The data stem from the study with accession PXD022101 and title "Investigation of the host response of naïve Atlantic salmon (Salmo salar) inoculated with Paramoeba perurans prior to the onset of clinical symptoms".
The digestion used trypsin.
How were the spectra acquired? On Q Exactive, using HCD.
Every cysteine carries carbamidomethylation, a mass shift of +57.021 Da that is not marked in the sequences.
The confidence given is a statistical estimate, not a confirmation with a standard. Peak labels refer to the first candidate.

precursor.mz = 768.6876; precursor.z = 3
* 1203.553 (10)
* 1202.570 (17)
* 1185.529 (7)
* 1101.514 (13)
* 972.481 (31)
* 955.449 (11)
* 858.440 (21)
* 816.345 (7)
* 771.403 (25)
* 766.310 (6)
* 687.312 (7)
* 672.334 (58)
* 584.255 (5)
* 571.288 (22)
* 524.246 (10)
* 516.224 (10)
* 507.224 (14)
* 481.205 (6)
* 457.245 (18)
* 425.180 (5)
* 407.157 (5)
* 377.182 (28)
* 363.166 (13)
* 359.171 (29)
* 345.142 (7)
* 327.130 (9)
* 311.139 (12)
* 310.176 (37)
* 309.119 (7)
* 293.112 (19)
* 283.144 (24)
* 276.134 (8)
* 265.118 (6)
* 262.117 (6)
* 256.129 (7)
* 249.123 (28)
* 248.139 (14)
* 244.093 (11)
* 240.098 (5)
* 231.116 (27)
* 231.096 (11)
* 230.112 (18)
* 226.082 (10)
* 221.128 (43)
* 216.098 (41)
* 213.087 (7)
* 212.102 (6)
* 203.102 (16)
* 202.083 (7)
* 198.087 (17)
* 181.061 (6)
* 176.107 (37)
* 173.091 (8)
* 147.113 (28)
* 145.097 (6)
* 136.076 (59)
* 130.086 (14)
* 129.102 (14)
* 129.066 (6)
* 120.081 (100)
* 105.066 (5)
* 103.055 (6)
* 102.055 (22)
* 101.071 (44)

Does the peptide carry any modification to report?
No.

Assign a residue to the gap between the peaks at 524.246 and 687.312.
Spacing 163.066 -> tyrosine (Y), residue mass 163.063.

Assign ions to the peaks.
y1 +K 147.113; y2 +Y 310.176; y3 +F 457.245; y4 +N 571.288; y5 +T 672.334; y6 +V 771.403; y7 +S 858.440; y8 +N 972.481; y9 +E 1101.514; y10 +T 1202.570; b2 +FT 249.123; b3 +Q 377.182; b4 +F 524.246; b5 +Y 687.312; y1-H2O 129.102; y1-NH3 130.086; y8-NH3 955.449; b2-H2O 231.116; b3-H2O 359.171; b4-NH3 507.224; b10-H2O 1185.529; a2 221.128; int. TA-CO 145.097; int. TA 173.091; int. NT-H2O 198.087; int. NS 202.083; int. TE-CO 203.102; int. TQ-H2O 212.102; int. TE-H2O 213.087; int. NT 216.098; int. EN-H2O 226.082; int. TQ 230.112; int. TE 231.096; int. EN 244.093; int. QF-CO 248.139; int. NF 262.117; int. YE-CO 265.118; int. QF 276.134; int. FY-CO 283.144; int. YE 293.112; int. FY 311.139; int. ENT-H2O 327.130; int. ENT 345.142; int. TNF 363.166; int. YEN 407.157; int. NFY 425.180; imm. Q 101.071; imm. E 102.055; imm. F 120.081; imm. Y 136.076

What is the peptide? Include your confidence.
FTQFYENTATENSVTNFYK
Posterior probability: 0.99

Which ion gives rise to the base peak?
The peak at m/z 120.081 is assigned to imm. F, which represents the immonium ion of phenylalanine.

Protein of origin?
EGF-like domain-containing protein (LOC106606371, A0A1S3S0Q1), residues 173 to 191.

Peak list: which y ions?
y1, y2, y3, y4, y5, y6, y7, y8, y9 and y10.

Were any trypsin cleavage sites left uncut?
No missed cleavages.